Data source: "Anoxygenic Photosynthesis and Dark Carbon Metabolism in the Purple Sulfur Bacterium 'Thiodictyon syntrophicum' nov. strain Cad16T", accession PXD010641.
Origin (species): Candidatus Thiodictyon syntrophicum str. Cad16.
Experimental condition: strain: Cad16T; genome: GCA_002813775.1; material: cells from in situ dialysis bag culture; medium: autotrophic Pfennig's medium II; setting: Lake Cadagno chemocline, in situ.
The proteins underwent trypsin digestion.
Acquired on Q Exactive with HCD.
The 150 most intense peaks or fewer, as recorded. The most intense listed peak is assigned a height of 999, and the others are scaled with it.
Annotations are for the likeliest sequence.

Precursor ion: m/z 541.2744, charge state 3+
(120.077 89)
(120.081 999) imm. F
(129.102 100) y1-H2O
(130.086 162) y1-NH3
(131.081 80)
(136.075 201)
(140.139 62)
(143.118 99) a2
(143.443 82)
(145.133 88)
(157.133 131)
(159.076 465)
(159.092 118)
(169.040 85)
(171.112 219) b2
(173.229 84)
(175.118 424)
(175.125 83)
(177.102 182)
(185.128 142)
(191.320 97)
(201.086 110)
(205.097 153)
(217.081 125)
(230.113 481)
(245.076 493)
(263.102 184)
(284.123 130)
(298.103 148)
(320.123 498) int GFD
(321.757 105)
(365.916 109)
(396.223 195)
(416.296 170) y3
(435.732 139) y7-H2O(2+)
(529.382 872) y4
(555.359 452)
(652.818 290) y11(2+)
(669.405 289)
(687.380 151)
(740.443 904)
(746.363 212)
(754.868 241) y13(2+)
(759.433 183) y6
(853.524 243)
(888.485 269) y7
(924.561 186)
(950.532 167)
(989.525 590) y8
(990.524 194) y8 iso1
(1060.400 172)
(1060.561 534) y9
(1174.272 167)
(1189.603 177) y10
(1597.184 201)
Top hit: IGFDEATEDDIRIK (prob. 0.99)
Modified residues: none; Elemental formula: C70H112N18O26; Explained intensity: 42%; Cleavages seen: 10 of 13; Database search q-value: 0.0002; Taxon: Candidatus Thiodictyon; Neutral mass: 1620.801 Da